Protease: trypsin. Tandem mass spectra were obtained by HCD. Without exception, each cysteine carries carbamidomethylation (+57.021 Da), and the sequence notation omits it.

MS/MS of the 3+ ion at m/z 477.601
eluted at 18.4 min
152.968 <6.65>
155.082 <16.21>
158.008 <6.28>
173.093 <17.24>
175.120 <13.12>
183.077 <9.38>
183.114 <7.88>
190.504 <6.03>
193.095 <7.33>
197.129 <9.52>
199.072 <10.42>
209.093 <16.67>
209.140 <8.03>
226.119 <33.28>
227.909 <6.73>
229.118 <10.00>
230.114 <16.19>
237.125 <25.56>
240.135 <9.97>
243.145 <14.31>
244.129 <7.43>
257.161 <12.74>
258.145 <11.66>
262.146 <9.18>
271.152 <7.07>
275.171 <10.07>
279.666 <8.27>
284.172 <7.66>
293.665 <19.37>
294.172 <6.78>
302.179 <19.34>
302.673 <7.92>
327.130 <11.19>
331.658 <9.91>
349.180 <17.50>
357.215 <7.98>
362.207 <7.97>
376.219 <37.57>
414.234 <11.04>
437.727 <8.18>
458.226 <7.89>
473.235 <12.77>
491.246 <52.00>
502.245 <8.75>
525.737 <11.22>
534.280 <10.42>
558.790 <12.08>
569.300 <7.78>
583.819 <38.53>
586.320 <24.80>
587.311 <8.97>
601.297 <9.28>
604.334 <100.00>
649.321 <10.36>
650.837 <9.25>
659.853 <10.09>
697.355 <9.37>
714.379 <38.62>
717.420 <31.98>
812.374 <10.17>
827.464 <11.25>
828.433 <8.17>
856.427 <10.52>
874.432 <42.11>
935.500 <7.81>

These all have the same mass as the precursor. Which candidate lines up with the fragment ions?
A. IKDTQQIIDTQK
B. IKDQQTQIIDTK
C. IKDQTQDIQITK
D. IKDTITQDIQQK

A, IKDTQQIIDTQK.

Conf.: very strong
Fragment assignments: int. ID at 229.12, int. TQ at 230.11, y_4-H2O++ at 237.13, int. KD at 244.13, y_2-H2O at 257.16, y_2-NH3 at 258.15, y_2 at 275.17, b_5++ at 293.67, y_5++ at 302.67, b_6-NH3++ at 349.18, b_3 at 357.22, y_3 at 376.22, b_7++ at 414.23, int. IDTQ at 458.23, y_4-H2O at 473.24, y_4 at 491.25, b_5-NH3 at 569.30, b_5 at 586.32, y_5-NH3 at 587.31, y_5 at 604.33, y_11-NH3++ at 650.84, b_6-NH3 at 697.36, b_6 at 714.38, y_6 at 717.42, b_7 at 827.46